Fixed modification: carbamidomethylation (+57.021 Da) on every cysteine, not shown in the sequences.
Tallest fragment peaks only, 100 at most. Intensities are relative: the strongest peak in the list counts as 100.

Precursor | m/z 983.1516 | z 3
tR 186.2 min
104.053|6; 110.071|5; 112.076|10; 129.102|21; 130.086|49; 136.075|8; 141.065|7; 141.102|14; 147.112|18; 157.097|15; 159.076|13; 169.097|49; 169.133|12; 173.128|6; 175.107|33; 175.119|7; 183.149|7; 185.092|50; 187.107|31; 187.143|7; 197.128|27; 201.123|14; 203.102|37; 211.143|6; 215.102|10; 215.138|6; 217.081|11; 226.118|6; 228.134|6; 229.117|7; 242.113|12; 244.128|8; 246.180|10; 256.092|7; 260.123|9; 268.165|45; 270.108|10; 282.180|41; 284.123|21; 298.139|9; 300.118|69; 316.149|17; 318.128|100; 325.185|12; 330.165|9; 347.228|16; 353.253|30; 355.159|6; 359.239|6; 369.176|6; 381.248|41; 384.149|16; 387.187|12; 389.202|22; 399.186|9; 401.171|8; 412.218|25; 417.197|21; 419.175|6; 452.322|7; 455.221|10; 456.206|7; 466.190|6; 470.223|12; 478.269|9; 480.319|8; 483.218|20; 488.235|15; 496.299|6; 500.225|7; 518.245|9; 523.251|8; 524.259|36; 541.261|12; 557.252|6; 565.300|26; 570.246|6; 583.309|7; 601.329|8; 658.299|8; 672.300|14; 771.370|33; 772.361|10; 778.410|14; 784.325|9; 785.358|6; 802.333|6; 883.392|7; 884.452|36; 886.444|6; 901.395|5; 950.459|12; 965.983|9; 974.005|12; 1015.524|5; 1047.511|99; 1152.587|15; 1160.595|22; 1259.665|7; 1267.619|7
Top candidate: TTDVTGTIDLPADKEMVLPGDNVSMTVK (fairly high)
Modified residues: none | Elemental formula: C125H211N31O46S2 | Monoisotopic mass: 2946.4566 Da | Share of listed intensity explained: 73% | Bonds covered: 15 of 27 | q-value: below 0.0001 | Protein's organism: Bordetella bronchiseptica
Fragment matches:
m/z 147.11: y1
m/z 246.18: y2
m/z 347.23: y3
m/z 478.27: y4
m/z 565.30: y5
m/z 778.41: y7
m/z 950.46: y9
m/z 1047.51: y10
m/z 524.26: y10²⁺
m/z 1160.60: y11
m/z 1259.67: y12
m/z 965.98: y18²⁺
m/z 203.10: b2
m/z 318.13: b3
m/z 417.20: b4
m/z 518.25: b5
m/z 129.10: y1-H2O
m/z 130.09: y1-NH3
m/z 185.09: b2-H2O
m/z 300.12: b3-H2O
m/z 399.19: b4-H2O
m/z 557.25: b6-H2O
m/z 658.30: b7-H2O
m/z 175.11: a2
m/z 389.20: a4
m/z 141.07: internal TG-H2O
m/z 141.10: internal PA-CO
m/z 159.08: internal TG
m/z 169.10: internal PA
m/z 173.13: internal VT-CO
m/z 183.15: internal LP-CO
m/z 187.11: internal VS
m/z 187.14: internal TI-CO
m/z 197.13: internal TI-H2O
m/z 201.12: internal VT
m/z 211.14: internal LP
m/z 215.10: internal DV
m/z 215.14: internal TI
m/z 217.08: internal TD
m/z 229.12: internal ID
m/z 242.11: internal TGT-H2O
m/z 244.13: internal DK
m/z 260.12: internal TGT
m/z 268.17: internal LPG
m/z 270.11: internal PGD
m/z 282.18: internal LPA
m/z 284.12: internal PAD
m/z 298.14: internal TDV-H2O
m/z 316.15: internal TDV
m/z 330.17: internal TID
m/z 384.15: internal PGDN
m/z 387.19: internal GTID
m/z 412.22: internal PADK
m/z 483.22: internal PGDNV
m/z 541.26: internal PADKE
m/z 570.25: internal PGDNVS
m/z 672.30: internal PADKEM
m/z 104.05: M immonium

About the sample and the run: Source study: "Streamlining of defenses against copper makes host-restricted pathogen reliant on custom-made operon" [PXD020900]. The sample material stems from Bordetella bronchiseptica. Experimental condition: material: cells; medium: Stainer-Scholte medium. Peptides were produced with trypsin as the protease. Mass spectrometer: Q Exactive.